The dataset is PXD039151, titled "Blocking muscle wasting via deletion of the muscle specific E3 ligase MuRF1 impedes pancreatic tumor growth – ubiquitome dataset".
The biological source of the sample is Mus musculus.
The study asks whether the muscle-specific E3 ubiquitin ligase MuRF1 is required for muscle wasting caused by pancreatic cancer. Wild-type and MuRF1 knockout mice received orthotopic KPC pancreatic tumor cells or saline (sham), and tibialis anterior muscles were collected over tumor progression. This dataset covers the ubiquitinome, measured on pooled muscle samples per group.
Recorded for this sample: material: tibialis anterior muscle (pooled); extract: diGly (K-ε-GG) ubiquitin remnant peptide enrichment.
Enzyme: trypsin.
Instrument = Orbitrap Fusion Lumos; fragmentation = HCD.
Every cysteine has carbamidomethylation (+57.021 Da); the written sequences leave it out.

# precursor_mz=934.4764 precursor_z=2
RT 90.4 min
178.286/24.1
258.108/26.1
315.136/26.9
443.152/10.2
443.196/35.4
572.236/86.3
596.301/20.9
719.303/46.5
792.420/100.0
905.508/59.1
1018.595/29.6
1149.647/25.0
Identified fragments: 596.301 y6, 792.420 y8 +PV, 905.508 y9 +L, 1018.595 y10 +I, 1149.647 y11 +M, 443.196 b4, 572.236 b5 +E, 719.303 b6 +F
Sequence: LAM[+15.9949]Q[-17.0265]EFMILPVGASSFK, long shot, 30%
Observed mass: 1866.938 Da